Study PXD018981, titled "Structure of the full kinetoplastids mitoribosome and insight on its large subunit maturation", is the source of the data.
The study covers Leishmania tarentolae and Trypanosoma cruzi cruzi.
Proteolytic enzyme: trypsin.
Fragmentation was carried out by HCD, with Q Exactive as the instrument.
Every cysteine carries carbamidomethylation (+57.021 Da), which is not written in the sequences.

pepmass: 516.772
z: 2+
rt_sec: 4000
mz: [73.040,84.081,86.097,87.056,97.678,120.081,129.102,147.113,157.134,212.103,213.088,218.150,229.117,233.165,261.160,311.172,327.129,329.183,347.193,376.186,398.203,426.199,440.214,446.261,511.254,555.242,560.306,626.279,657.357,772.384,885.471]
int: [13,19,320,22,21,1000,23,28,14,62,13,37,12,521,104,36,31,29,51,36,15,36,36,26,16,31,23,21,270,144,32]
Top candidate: FLDPNVEAK
How sure: firm
PTMs: none | Elemental formula: C47H73N11O15 | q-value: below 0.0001 | Order taken from the database: none
Matched peaks: 147.113 y1, 218.150 y2, 347.193 y3, 446.261 y4, 560.306 y5, 657.357 y6, 329.183 y6 2+, 772.384 y7, 885.471 y8, 261.160 b2, 376.186 b3, 129.102 y1-H2O, 233.165 a2, 212.103 PN internal, 213.088 DP internal, 229.117 LD internal, 311.172 PNV internal, 327.129 DPN internal, 426.199 DPNV internal, 440.214 LDPN internal, 511.254 PNVEA internal, 84.081 K-NH3 immonium, 86.097 L/I immonium, 87.056 N immonium, 120.081 F immonium